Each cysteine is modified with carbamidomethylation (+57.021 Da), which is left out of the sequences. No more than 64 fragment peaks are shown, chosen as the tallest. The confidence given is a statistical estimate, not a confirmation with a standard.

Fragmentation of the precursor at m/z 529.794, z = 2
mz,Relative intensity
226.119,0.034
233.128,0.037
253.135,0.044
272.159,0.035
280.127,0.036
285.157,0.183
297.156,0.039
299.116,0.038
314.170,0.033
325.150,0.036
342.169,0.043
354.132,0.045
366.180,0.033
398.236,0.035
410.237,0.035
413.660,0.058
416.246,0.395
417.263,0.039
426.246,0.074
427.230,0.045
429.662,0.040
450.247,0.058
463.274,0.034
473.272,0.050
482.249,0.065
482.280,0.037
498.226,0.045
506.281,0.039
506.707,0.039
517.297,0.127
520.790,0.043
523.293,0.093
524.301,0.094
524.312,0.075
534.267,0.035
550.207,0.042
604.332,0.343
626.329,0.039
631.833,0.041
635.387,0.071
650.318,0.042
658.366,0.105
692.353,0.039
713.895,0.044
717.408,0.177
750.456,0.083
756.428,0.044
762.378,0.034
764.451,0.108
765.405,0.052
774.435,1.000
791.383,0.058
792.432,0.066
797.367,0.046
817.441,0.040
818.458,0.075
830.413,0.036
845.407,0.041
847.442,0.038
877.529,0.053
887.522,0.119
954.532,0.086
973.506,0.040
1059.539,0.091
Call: NGLGLSTPATK
Match confidence: 99%
Alternatives: none
PTMs: none
Elemental formula: C45H79N13O16
Calculated monoisotopic mass: 1057.5768 Da
Bonds covered: 6 of 10
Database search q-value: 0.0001
Protein: Tetratricopeptide repeat family protein (CCNA_01396, A0A0H3C996)
Protein positions: 560-570
Species: Caulobacter vibrioides
Measured neutral mass: 1057.573 Da
Order not fixed by the main ion series: N1-G2, P8-K11
Peak assignments: y8 (774.435), y4 (416.246), y6 (604.332), b3 (285.157), y7 (717.408), y5 (517.297), y9 (887.522), y8-H2O (756.428), p-H2O^2+ (520.790), b4-NH3 (325.150), y4-H2O (398.236)

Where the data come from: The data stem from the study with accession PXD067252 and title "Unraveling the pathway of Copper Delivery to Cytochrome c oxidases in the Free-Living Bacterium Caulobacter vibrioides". The specimen is from Caulobacter vibrioides NA1000. The study examines how Caulobacter vibrioides delivers copper to its aa3-type and cbb3-type cytochrome c oxidases, including the roles of the FixI ATPase, the PccA chaperone, CtaG and the outer membrane receptor TccA. Label-free proteomics compared whole-cell proteomes of wild type and Cu-trafficking or oxidase mutants, and of cells grown aerobically or microaerobically in PYE medium. Experimental condition: strain: NA1000; material: whole cells. The proteins had been digested by trypsin. Mass spectrometer: timsTOF Pro.